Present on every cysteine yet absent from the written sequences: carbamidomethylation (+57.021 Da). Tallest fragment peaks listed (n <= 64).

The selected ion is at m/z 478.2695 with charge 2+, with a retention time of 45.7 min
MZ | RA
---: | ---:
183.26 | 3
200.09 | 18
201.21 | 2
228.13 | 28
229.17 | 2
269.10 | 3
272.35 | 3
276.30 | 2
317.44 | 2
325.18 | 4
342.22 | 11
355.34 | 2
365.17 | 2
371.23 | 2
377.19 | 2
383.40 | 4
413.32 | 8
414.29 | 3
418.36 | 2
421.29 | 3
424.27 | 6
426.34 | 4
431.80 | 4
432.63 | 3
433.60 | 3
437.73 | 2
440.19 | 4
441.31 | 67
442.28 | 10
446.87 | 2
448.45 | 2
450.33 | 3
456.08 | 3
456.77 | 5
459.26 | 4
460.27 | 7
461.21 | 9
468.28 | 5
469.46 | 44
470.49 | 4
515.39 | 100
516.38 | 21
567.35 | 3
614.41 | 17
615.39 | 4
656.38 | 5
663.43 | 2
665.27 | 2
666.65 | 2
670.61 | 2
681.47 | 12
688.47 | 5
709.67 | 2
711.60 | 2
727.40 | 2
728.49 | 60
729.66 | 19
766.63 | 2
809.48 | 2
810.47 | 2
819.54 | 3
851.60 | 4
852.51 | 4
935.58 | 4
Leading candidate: NLNVPTAAR (firm)
Modifications: none
Molecular formula: C40H70N14O13
Calculated mass: 954.5247 Da
Error: -0.2 ppm
Matched intensity: 73%
From protein: MotA/TolQ/ExbB proton channel family protein (MXAN_6862, Q1CX94)
Position in protein: 234-242
Precursor neutral mass: 954.524 Da
Ions assigned: 515.39: y5, 614.41: y6, 728.49: y7, 421.29: y8++, 228.13: b2, 342.22: b3, 441.31: b4, 325.18: b3-NH3, 424.27: b4-NH3, 200.09: a2, 413.32: a4, 469.46: p-H2O++, 442.28: b4 iso1, 516.38: y5 iso1, 615.39: y6 iso1, 729.66: y7 iso1

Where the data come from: The sample was sourced from Myxococcus xanthus DK 1622. The protein sample was treated with trypsin for digestion. Instrument: LTQ Orbitrap Velos; fragmentation: CID. Fragment m/z values are accurate only to about 0.5.